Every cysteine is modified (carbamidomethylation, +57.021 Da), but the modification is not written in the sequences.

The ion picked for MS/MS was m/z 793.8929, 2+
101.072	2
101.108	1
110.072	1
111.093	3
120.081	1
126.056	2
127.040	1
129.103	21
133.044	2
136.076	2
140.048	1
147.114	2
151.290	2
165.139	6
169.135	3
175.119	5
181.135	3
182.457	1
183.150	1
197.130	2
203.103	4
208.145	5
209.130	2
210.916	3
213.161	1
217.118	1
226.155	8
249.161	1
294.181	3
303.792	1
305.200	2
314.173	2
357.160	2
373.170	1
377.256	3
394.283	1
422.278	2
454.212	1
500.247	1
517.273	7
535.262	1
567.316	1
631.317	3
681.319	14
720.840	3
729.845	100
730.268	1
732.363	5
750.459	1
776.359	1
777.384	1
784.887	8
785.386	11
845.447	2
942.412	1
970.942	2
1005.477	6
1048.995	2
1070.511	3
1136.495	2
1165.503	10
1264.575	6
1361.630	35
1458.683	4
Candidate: KPPVCCLTNPSTGR 0.99
Modified residues: only the fixed ones; Molecular formula: C65H111N21O21S2; Theoretical neutral mass: 1585.7705 Da; Mass error: +0.5 ppm; Share of listed intensity explained: 76%; Source protein: Uncharacterized protein LOC116293621 (LOC116293621, A0A6P8HKN2); Measured neutral mass: 1585.771 Da
Explained peaks: 729.845 y13^2 | 1361.630 y12 | 681.319 y12^2 | 785.386 prec-NH3^2 | 1165.503 y10 | 784.887 prec-H2O^2 | 226.155 b2 | 517.273 y5 | 1005.477 y9 | 1264.575 y11 | 732.363 y7 | 175.119 y1 | 208.145 b2-H2O | 1458.683 y13 | 294.181 internal PPV | 169.135 internal PV-CO | 720.840 y13-H2O^2 | 631.317 y6 | 1070.511 b9 | 305.200 b3-H2O | 845.447 y8 | 209.130 b2-NH3 | 197.130 internal PV | 422.278 b4 | 133.044 immonium C(cam) | 357.160 internal PVC | 101.108 a1 | 394.283 a4 | 500.247 y5-NH3 | 454.212 internal PPVC

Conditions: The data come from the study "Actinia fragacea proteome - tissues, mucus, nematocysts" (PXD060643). The sample derives from Actinia fragacea. Experimental condition: extract: SDT buffer protein extract, trypsin digest. The sample was digested using trypsin. Instrument = Q Exactive HF; fragmentation = HCD.